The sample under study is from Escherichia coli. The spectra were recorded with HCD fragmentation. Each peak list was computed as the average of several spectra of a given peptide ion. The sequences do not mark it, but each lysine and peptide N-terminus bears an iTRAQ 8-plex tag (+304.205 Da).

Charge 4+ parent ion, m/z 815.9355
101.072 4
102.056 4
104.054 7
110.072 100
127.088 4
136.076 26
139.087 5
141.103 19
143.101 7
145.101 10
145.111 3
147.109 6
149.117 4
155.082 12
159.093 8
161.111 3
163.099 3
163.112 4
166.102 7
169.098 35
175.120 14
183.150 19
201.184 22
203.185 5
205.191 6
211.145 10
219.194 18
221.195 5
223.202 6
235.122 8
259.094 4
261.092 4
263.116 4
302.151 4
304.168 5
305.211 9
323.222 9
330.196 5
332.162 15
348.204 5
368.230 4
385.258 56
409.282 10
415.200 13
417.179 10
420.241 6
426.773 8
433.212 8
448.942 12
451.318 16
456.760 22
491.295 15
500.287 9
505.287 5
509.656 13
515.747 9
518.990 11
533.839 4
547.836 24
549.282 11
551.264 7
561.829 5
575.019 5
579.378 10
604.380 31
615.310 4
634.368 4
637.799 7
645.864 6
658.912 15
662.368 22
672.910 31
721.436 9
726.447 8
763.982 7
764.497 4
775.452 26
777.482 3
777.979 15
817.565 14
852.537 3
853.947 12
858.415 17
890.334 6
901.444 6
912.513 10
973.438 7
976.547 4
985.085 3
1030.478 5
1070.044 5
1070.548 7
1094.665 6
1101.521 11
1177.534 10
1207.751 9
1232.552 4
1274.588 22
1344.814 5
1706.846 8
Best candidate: KDEIIHPLPAYTPGFDGWDDPLR (confident)
Modifications: only the fixed ones
Calculated mass: 3259.7127 Da
Intensity explained: 58%
Bonds covered: 16 of 22
Source protein: Probable dimethyl sulfoxide reductase chain YnfF (ynfF, P77783)
Location: 659-681
Taxon: Escherichia coli
Order taken from the database: K1-D2, P9-A10, Y11-T12, G14-F15, G17-W18, P21-L22
Marked peaks:
| m/z | ion |
|---|---|
| 102.056 | imm E |
| 110.072 | imm H |
| 127.088 | internal PG-CO |
| 136.076 | imm Y |
| 141.103 | internal PA-CO |
| 155.082 | internal PG |
| 159.093 | imm W |
| 169.098 | internal PA |
| 175.120 | y1 |
| 183.150 | internal PL-CO |
| 211.145 | internal PL |
| 235.122 | internal HP |
| 302.151 | internal PGF |
| 305.211 | intact tag |
| 332.162 | internal PAY |
| 348.204 | internal IHP |
| 368.230 | y3-NH3 |
| 385.258 | y3 |
| 417.179 | internal PGFD |
| 426.773 | b2++ |
| 433.212 | internal PAYT |
| 448.942 | b6+++ |
| 491.295 | b3++ |
| 500.287 | y4 |
| 518.990 | b8+++ |
| 547.836 | b4++ |
| 575.019 | b10+++ |
| 604.380 | b5++ |
| 615.310 | y5 |
| 637.799 | y11++ |
| 672.910 | b6++ |
| 721.436 | b7++ |
| 777.979 | b8++ |
| 852.537 | b2 |
| 858.415 | y7 |
| 901.444 | y16-H2O++ |
| 973.438 | y8 |
| 985.085 | b12-H2O++ |
| 1094.665 | b4 |
| 1177.534 | y10 |
| 1207.751 | b5 |
| 1274.588 | y11 |
| 1344.814 | b6 |